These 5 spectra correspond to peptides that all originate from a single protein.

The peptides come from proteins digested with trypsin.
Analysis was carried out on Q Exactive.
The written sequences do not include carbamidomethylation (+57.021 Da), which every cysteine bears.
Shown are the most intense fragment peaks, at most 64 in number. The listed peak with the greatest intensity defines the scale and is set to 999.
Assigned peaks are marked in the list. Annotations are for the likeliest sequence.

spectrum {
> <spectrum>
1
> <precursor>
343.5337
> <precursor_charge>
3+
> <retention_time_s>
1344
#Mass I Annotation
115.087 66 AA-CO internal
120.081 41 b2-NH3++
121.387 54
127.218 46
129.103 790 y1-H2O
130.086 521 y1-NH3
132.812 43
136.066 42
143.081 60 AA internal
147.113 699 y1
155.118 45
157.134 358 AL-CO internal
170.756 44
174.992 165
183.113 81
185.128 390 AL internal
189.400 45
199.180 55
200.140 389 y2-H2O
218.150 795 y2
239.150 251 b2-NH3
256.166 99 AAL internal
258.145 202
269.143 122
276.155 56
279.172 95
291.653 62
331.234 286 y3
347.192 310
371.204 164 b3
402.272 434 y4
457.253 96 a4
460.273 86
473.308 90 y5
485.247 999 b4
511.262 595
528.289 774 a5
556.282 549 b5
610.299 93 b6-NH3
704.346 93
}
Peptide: VRDNAAALAK [99%]

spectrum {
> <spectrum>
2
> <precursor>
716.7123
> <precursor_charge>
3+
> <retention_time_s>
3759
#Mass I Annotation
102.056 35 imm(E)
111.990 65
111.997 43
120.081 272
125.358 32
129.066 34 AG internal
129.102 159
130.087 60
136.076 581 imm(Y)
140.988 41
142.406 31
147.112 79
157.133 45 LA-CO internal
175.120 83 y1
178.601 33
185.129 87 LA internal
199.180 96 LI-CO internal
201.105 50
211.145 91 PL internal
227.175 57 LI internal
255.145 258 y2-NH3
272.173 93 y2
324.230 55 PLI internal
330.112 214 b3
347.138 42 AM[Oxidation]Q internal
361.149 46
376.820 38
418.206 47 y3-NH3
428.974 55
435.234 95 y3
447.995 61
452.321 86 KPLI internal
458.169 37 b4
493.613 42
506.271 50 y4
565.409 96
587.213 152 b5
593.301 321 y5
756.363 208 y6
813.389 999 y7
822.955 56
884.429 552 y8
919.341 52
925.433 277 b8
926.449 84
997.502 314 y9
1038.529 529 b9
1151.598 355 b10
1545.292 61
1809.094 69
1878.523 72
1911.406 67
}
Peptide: [Gln->pyro-Glu]-QAM[Oxidation]QEKPLILLAGYSAYPR [99%]

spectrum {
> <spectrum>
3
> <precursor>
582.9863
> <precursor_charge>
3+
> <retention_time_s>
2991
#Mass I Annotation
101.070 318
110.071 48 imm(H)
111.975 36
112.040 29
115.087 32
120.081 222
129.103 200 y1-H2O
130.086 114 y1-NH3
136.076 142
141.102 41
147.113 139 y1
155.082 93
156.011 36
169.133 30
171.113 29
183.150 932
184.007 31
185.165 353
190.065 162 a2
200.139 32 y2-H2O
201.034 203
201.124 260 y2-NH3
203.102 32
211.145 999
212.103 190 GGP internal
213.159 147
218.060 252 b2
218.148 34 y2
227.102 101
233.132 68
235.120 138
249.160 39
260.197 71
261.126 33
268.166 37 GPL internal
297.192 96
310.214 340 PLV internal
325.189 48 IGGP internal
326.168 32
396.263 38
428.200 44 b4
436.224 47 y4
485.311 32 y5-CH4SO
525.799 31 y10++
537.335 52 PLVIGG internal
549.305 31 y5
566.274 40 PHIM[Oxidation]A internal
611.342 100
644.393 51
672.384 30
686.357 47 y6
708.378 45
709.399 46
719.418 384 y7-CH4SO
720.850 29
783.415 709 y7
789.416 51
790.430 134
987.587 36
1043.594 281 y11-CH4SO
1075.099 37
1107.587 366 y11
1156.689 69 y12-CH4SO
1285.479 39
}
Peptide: GCPLVIGGPLPHIM[Oxidation]AAK [99%]

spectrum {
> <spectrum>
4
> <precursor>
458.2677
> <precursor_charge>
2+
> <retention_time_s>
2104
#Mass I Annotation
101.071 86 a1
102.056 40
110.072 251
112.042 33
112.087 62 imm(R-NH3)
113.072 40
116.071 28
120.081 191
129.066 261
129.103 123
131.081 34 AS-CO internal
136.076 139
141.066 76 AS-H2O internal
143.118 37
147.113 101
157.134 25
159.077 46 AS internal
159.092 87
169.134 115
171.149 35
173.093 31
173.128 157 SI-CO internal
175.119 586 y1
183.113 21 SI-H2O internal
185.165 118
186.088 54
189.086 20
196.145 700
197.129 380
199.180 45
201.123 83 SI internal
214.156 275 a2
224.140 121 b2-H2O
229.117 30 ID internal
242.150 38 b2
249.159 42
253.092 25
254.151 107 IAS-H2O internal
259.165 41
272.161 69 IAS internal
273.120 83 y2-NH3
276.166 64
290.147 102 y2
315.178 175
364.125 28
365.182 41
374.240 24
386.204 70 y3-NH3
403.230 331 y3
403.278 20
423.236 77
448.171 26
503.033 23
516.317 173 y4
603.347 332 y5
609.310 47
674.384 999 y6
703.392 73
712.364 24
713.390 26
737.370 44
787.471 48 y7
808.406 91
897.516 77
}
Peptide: QIASIIDR [99%]

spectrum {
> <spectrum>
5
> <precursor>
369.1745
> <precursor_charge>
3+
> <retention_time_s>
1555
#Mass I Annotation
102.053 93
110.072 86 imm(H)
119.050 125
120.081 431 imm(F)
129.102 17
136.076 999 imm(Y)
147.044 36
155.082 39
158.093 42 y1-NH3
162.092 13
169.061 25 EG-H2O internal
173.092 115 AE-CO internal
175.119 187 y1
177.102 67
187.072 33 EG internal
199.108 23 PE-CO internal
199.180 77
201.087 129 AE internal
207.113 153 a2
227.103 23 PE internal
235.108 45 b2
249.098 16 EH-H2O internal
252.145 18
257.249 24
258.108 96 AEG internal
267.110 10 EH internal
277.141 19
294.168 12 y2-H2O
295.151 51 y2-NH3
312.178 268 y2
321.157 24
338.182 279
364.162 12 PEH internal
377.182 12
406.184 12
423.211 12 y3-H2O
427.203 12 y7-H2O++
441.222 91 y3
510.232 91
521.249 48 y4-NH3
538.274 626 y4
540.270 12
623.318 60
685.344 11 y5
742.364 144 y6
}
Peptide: YAEGFPEHR [99%]

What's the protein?
Serine hydroxymethyltransferase (glyA, S6A353, Treponema pedis).

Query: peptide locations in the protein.
YAEGFPEHR (77-85), QAMQEKPLILLAGYSAYPR (223-241), GCPLVIGGPLPHIMAAK (317-333), VRDNAAALAK (352-361), QIASIIDR (442-449).

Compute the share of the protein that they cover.
The covered part amounts to 63 of 506 residues (12%).